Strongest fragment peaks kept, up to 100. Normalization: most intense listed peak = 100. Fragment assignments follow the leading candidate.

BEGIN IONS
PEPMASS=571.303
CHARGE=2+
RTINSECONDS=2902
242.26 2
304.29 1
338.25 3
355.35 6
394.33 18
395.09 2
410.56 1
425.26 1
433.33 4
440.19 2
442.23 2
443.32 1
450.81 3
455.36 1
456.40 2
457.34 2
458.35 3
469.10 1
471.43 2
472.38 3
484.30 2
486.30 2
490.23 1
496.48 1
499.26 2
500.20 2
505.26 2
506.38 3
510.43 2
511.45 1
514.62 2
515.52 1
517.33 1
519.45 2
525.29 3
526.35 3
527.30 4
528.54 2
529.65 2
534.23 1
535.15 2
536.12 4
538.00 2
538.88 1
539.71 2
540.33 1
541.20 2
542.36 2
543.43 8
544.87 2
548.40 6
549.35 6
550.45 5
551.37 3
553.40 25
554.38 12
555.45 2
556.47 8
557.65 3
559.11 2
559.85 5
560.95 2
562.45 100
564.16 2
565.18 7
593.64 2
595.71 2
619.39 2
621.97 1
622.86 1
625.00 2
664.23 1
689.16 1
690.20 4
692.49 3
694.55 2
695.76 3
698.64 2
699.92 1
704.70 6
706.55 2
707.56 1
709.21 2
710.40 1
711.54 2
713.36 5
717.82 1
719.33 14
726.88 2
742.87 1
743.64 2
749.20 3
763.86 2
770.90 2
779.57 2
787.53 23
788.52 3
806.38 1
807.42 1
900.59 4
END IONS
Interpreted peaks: 562.45 [precursor-H2O(2+)]; 787.53 [y6]; 394.33 [y6(2+)]; 355.35 [b3]; 900.59 [y7]; 433.33 [y3]; 692.49 [b6-NH3]; 788.52 [y6+i]; 506.38 [b5-NH3]; 338.25 [b3-NH3]; 619.39 [y4]
Proposed peptide: QLLPAWEER - 99%
Modified residues: none
Formula: C52H80N14O15
Share of listed intensity explained: 40%
Backbone bonds with an ion: 4 of 8
Measured neutral mass: 1140.591 Da
Order not fixed by the main ion series: Q1-L2, P4-A5, E7-R9

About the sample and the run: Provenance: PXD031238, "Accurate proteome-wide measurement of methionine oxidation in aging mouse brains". Taxon: Mus musculus. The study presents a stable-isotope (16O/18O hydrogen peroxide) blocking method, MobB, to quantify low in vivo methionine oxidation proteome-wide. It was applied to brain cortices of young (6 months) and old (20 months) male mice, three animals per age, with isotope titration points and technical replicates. Recorded for this sample: strain: C57BL/6; material: brain cortex. The proteins had been digested by trypsin. Instrument: Orbitrap Fusion Lumos (fragmentation by CID). Fragment masses are of low resolution, good to about 0.5 m/z.